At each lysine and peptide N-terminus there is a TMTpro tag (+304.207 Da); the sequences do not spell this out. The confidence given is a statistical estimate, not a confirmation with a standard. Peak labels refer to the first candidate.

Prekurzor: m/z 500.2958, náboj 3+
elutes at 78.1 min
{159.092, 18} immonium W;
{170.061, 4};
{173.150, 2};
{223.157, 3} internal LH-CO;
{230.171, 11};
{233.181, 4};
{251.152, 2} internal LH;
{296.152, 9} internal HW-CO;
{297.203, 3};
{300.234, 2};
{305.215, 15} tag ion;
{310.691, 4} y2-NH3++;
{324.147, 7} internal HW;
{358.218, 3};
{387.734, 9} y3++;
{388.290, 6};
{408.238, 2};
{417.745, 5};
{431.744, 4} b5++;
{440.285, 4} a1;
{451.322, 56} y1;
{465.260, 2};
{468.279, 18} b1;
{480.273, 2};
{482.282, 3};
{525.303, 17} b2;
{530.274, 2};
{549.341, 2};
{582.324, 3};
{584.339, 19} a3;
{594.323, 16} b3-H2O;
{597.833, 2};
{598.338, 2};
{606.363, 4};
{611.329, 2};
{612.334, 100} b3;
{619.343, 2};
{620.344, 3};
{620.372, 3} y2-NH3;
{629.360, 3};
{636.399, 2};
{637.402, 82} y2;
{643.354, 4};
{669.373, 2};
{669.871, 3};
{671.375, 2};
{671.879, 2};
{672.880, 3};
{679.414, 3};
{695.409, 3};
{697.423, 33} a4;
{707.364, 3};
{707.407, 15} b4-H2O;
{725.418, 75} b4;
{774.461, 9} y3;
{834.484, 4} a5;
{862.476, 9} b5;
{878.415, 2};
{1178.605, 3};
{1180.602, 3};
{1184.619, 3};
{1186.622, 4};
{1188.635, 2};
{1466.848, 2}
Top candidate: YGSLHWK [0.99]
Calculated mass: 1497.8589 Da; Precursor error: +4.4 ppm; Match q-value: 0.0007; Source protein: Translation initiation factor IF-2, mitochondrial (Mtif2, Q91YJ5); Taxon: Mus musculus; Stretches of unproven order: none

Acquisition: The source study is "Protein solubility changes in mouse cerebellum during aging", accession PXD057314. The analysed material came from Mus musculus. The study examines how protein solubility in mouse cerebellum changes with age, profiling soluble and insoluble (insolubilome) tissue fractions. Samples were pooled in one 18-plex TMT set, and each run is one basic pH reverse phase fraction of that pooled mix. Tissue fractions separated on short gels, in-gel trypsin digestion, TMT 18-plex labelling, pooling, basic pH RP offline fractionation, then nano C18 RP LC-MS/MS (90 min) on Orbitrap Exploris 480 in data-dependent HCD mode. Recorded for this sample: run type: fraction series; material: cerebellum; fraction: 30. Cleaved with trypsin. Spectra were acquired by HCD fragmentation; the instrument was Orbitrap Exploris 480.